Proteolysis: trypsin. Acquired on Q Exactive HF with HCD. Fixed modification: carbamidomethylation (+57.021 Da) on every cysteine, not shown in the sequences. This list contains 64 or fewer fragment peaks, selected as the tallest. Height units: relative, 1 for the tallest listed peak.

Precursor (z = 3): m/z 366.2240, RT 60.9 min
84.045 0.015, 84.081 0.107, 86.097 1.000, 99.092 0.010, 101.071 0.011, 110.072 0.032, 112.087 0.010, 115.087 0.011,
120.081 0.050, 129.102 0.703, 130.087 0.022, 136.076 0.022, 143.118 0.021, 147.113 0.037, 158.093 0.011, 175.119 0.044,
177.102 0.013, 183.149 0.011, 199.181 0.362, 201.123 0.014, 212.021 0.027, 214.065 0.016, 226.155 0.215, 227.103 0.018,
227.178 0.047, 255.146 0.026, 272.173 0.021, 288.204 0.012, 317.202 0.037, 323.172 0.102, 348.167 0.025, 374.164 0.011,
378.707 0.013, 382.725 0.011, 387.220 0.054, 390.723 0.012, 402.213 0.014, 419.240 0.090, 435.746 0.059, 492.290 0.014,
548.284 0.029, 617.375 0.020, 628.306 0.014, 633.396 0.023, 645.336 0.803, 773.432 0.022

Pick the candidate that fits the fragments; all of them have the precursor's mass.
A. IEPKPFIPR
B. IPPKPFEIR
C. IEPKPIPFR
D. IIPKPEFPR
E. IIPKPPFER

Option: D; peptide: IIPKPEFPR.

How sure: confident
Fragment assignments: Imm-E-H2O = 84.045; Imm-K-NH3 = 84.081; Imm-L/I = 86.097; Imm-R-NH3 = 112.087; Imm-F = 120.081; y1-NH3 = 158.093; y1 = 175.119; a2 = 199.181; int PK = 226.155; int PE = 227.103; b2 = 227.178; y2-NH3 = 255.146; y2 = 272.173; y5++ = 323.172; y6-NH3++ = 378.707; y6++ = 387.220; y3-NH3 = 402.213; y3 = 419.240; y7++ = 435.746; y8++ = 492.290; y4 = 548.284; y5-NH3 = 628.306; y5 = 645.336; y6 = 773.432